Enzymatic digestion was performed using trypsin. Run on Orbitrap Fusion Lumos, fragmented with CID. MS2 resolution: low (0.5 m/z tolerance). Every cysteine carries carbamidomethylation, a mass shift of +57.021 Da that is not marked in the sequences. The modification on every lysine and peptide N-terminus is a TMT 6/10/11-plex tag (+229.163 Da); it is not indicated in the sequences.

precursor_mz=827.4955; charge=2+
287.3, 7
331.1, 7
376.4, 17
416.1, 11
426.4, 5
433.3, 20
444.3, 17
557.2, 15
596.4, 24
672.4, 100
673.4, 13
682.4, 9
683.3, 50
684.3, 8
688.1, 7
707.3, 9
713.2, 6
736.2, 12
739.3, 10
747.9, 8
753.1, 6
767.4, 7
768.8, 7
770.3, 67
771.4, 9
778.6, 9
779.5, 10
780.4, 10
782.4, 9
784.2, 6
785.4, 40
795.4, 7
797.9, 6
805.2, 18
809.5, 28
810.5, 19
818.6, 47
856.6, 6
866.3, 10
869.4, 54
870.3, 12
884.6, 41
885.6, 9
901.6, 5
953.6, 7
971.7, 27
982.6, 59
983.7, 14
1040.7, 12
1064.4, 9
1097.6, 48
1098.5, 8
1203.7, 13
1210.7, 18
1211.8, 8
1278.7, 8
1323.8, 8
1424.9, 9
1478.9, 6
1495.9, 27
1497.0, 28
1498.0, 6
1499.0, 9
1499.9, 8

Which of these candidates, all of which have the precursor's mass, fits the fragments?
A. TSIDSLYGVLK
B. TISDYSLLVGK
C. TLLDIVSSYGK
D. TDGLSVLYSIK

Option C, TLLDIVSSYGK.

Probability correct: 99%
What each peak is:
| m/z | ion |
|---|---|
| 433.3 | y2+ |
| 596.4 | y3+ |
| 683.3 | y4+ |
| 770.3 | y5+ |
| 869.4 | y6+ |
| 982.6 | y7+ |
| 1097.6 | y8+ |
| 1210.7 | y9+ |
| 1323.8 | y10+ |
| 444.3 | b2+ |
| 672.4 | b4+ |
| 785.4 | b5+ |
| 884.6 | b6+ |
| 971.7 | b7+ |
| 1278.7 | b10+ |
| 426.4 | b2-H2O+ |
| 767.4 | b5-H2O+ |
| 953.6 | b7-H2O+ |
| 1040.7 | b8-H2O+ |
| 1203.7 | b9-H2O+ |
| 856.6 | a6+ |
| 818.6 | precursor-H2O++ |
| 673.4 | b4+ 13C |
| 684.3 | y4+ 13C |
| 771.4 | y5+ 13C |
| 870.3 | y6+ 13C |
| 885.6 | b6+ 13C |
| 983.7 | y7+ 13C |
| 1098.5 | y8+ 13C |
| 1211.8 | y9+ 13C |